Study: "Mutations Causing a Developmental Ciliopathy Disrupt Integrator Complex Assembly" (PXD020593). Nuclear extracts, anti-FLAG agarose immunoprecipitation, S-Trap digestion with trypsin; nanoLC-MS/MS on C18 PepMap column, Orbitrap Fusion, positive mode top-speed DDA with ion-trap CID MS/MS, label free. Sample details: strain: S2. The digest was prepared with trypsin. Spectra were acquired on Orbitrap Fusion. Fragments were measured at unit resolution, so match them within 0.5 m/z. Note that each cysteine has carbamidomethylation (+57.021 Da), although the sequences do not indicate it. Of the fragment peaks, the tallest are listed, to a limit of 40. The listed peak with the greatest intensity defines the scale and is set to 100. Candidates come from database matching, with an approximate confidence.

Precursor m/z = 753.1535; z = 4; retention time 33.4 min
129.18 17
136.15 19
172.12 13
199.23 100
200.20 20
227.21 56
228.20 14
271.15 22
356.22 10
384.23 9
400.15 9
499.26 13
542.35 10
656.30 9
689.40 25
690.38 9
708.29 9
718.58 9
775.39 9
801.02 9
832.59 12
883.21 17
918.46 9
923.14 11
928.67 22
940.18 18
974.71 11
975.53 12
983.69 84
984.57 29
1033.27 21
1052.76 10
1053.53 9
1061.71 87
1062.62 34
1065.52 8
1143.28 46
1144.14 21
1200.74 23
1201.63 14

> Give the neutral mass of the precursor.
3008.585 Da. Working: subtract the proton mass 1.00728 from the m/z, then multiply by 4.

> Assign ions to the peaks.
542.35  y5
689.40  y6 +F
918.46  y8 +ND
1065.52  y9 +F
718.58  y12 2+ +KEL
775.39  y13 2+ +I
832.59  y14 2+ +D
883.21  y15 2+ +T
940.18  y16 2+ +N
983.69  y17 2+ +S
656.30  y17 3+
1033.27  y18 2+ +V
1061.71  y19 2+ +G
1143.28  y20 2+ +Y
1200.74  y21 2+ +D
801.02  y21 3+
227.21  b2 +LI
974.71  y17-H2O 2+
1052.76  y19-H2O 2+
199.23  a2
708.29  y19 3+ or b7-NH3
928.67  y25 3+ or b9-NH3
136.15  immonium Y
690.38  y6 isotope

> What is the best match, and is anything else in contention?
LIVGNLDYGVSNTDIKELFNDFGPIKK (0.99)

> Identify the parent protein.
LD24793p (Ref1, Q9V3E7, Drosophila melanogaster), residues 111 to 137.

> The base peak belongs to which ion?
Peak at m/z 199.23, assigned a2: the first 2 residues (LI), charge 1+, minus CO.

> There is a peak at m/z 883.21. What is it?
Ion: y15 2+. m/z: 883.21. Corresponds to the last 15 residues (TDIKELFNDFGPIKK), charge 2+.